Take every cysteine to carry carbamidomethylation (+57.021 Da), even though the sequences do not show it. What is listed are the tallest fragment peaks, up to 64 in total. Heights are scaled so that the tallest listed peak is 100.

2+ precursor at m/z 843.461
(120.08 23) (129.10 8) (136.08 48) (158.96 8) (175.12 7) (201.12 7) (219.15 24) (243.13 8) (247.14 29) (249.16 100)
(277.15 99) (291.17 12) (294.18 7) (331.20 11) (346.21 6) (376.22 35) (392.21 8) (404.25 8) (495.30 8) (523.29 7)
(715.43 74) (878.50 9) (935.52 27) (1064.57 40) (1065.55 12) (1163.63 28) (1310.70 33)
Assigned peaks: 291.17 (y3), 404.25 (y4), 715.43 (y7), 878.50 (y8), 935.52 (y9), 1064.57 (y10), 1163.63 (y11), 1310.70 (y12), 277.15 (b2), 376.22 (b3), 523.29 (b4), 129.10 (y1-H2O), 249.16 (a2), 495.30 (a4), 201.12 (internal IS), 219.15 (internal VF-CO), 247.14 (internal VF), 346.21 (internal VFV), 120.08 (imm. F), 136.08 (imm. Y)
Sequence: YIVFVEGYPLTISGK
Conf.: confident
Calculated monoisotopic mass: 1684.9076 Da; Cleavages seen: 9 of 14; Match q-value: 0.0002; Source protein: Medium-chain acyl-CoA ligase ACSF2, mitochondrial (Acsf2, Q8VCW8); Location: 585-599; Organism: Mus musculus; Observed mass: 1684.907 Da

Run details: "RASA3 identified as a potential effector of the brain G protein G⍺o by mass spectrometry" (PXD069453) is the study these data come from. Species of origin: Mus musculus. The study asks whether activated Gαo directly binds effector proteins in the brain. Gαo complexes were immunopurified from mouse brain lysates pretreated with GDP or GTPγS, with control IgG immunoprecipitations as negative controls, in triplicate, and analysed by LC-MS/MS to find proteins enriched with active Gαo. Peptides were produced with trypsin as the protease. Which instrument? Q Exactive Plus.